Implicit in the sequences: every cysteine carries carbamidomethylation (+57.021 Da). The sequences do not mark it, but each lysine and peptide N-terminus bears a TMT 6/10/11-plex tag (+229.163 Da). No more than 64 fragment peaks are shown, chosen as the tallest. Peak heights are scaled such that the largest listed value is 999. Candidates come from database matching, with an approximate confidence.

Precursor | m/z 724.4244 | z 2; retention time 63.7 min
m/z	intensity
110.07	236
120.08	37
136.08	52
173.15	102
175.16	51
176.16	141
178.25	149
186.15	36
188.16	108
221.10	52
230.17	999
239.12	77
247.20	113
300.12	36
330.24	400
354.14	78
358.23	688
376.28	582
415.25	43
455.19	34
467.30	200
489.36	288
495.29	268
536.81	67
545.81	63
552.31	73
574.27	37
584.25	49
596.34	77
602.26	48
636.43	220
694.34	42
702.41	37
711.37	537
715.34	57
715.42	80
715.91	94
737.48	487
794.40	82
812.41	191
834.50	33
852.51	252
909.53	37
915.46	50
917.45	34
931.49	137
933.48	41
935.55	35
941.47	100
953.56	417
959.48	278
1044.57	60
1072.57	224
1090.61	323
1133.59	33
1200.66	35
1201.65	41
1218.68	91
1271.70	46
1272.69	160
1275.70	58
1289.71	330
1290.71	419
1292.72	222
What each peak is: 110.07 imm H, 120.08 imm F, 230.17 whole tag, 239.12 internal HT, 330.24 a1, 354.14 internal HTD, 358.23 b1, 376.28 y1, 455.19 internal HTDT, 467.30 a2, 489.36 y2, 495.29 b2, 536.81 y7-H2O 2+, 545.81 y7 2+, 596.34 b3, 636.43 y3, 694.34 b4-NH3, 711.37 b4, 715.42 prec-H2O 2+, 715.91 prec-NH3 2+, 737.48 y4, 794.40 b5-H2O, 812.41 b5, 834.50 y5-H2O, 852.51 y5, 931.49 a6, 935.55 y6-H2O, 941.47 b6-H2O, 953.56 y6, 959.48 b6, 1044.57 a7, 1072.57 b7, 1090.61 y7
Plausible peptides:
- QHTDTFIK, very strong
Modifications: only the fixed ones
Elemental formula: C60[13C]8H108N14[15N]2O18
Calculated monoisotopic mass: 1446.8237 Da
Explained intensity: 73%
Bonds covered: 7 of 7
Source protein: Radical SAM domain protein (Dhaf_4173, B8FTT9)
Taxon: Desulfitobacterium hafniense
Measured neutral mass: 1446.834 Da
Residues the ladder does not order: none

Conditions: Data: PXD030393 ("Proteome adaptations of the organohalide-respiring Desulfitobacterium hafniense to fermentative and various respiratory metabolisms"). Organism: Desulfitobacterium hafniense DCB-2. Protease: trypsin. The spectra come from Orbitrap Fusion Lumos, and fragmentation was by HCD.